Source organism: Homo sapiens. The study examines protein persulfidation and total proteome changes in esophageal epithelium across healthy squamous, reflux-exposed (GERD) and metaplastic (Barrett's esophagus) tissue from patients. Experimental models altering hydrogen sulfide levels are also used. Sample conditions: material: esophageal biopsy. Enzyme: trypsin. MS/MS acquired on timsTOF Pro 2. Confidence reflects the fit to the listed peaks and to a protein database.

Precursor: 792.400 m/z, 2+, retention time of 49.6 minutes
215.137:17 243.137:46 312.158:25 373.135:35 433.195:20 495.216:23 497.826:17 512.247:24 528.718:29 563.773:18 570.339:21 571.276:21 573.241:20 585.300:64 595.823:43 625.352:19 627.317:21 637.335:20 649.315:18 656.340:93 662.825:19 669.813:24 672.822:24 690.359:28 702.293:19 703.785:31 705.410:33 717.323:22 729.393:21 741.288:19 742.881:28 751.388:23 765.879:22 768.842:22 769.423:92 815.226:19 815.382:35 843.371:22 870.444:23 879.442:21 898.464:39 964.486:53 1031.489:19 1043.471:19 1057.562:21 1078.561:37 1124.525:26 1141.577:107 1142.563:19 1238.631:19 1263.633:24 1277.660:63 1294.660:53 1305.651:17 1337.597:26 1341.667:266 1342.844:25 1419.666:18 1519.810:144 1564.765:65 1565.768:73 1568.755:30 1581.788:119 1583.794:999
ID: IESLNEELAYM[Oxidation]KK (99%)
Modifications: oxidation on M11
Formula: C69H114N16O24S
Calculated monoisotopic mass: 1582.7913 Da
Matched intensity: 57%
Peptide ends: one end was not made by the enzyme
Fragment ions:
mz,ion
215.137,a2
243.137,b2
312.158,b3-H2O
373.135,int NEE
571.276,y9^2
585.300,y4
656.340,y5
662.825,y11-NH3^2
769.423,y6
815.382,b7
898.464,y7
1124.525,y9-NH3
1141.577,y9
1277.660,y11-CH4SO
1341.667,y11
1419.666,b12-H2O
1583.794,prec